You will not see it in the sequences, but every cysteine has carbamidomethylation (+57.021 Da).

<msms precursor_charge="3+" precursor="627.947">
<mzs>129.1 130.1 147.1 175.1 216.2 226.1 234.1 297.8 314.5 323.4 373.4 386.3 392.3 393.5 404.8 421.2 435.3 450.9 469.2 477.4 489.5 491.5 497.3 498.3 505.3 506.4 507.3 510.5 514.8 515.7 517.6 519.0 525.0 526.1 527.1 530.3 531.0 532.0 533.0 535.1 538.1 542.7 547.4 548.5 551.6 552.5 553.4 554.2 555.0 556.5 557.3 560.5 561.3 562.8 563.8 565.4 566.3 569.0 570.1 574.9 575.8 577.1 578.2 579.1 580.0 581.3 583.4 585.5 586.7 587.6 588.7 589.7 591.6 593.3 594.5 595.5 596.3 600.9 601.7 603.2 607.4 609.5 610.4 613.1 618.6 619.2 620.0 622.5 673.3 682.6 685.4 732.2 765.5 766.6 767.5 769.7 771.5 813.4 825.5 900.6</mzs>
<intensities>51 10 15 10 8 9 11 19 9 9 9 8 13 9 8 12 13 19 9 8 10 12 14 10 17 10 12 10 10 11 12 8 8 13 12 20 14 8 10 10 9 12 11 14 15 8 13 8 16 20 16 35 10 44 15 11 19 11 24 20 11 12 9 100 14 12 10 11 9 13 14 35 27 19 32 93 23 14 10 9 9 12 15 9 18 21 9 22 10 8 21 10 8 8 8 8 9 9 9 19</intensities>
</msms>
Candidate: KT[Phospho]HSS[Phospho]PALSQGHVTGSK
Posterior probability: 0.40
Close rivals: KTHS[Phospho]S[Phospho]PALSQGHVTGSK (0.30); KT[Phospho]HS[Phospho]SPALSQGHVTGSK (0.25)
Explained peaks (top candidate): y1 147.1, y2 234.1, y4 392.3, y7 685.4, y8 813.4, y9 900.6, y9(2+) 450.9, y10(2+) 507.3, y12(2+) 591.6, y1-18 129.1, b5-98 603.2, b11-98(2+) 579.1, precursor-98(3+) 595.5

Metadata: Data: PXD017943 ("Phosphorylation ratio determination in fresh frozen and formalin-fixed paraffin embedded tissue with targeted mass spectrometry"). Organism(s): Homo sapiens. Recorded for this sample: material: fresh frozen brain tissue; clinical group: normal brain. Which instrument? Orbitrap Fusion Lumos. Fragment tolerance: 0.5 m/z.